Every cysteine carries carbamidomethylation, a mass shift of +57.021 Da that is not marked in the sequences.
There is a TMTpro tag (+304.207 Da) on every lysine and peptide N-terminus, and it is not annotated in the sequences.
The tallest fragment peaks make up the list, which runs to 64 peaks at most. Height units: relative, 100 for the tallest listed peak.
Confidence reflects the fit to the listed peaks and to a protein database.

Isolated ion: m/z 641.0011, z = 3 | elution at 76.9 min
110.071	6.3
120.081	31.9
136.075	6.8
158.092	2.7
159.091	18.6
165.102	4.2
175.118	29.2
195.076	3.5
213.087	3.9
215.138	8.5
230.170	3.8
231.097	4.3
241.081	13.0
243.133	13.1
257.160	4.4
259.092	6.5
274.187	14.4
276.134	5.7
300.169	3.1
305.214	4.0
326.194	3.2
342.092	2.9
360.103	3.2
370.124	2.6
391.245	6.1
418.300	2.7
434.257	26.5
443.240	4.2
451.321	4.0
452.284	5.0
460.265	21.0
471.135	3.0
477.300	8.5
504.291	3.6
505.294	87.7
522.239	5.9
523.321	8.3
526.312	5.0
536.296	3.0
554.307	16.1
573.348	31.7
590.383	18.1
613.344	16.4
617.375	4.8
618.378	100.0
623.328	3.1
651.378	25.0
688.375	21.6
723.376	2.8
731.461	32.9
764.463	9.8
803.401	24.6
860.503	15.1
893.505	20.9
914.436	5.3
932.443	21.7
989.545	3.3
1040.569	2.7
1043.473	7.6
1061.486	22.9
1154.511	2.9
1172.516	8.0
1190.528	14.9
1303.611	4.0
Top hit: EAILEEEDDLWVR (confidence 0.99)
Modified residues: only the fixed ones | Chemical formula: C79[13C]7H134N18[15N]2O29 | Monoisotopic mass: 1919.9801 Da | Precursor error: +0.7 ppm | Cleavages seen: 12 of 12 | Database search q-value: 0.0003 | From protein: Syntaxin-binding protein 3 (STXBP3, O00186) | Precursor neutral mass: 1919.981 Da
Identified fragments:
* 618.378 = b(3)
* 505.294 = b(2)
* 731.461 = b(4)
* 573.348 = y(4)
* 175.118 = y(1)
* 434.257 = b(1)
* 803.401 = y(6)
* 1061.486 = y(8)
* 932.443 = y(7)
* 688.375 = y(5)
* 460.265 = y(3)
* 159.091 = Imm-W
* 590.383 = a(3)
* 860.503 = b(5)
* 1190.528 = y(9)
* 274.187 = y(2)
* 243.133 = int. LE
* 241.081 = int. EE-H2O
* 477.300 = a(2)
* 215.138 = int. LE-CO
* 1172.516 = y(9)-H2O
* 1043.473 = y(8)-H2O
* 259.092 = int. EE
* 522.239 = y(8)-H2O^2
* 914.436 = y(7)-H2O
* 257.160 = y(2)-NH3
* 231.097 = int. EE-CO
* 443.240 = y(3)-NH3
* 1303.611 = y(10)
* 305.214 = intact tag
* 989.545 = b(6)
* 360.103 = int. EDD
* 300.169 = int. LW
* 342.092 = int. EDD-H2O
* 158.092 = y(1)-NH3

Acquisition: The sample was prepared from Homo sapiens. Protease for the digest: trypsin. Tandem mass spectra were obtained by HCD.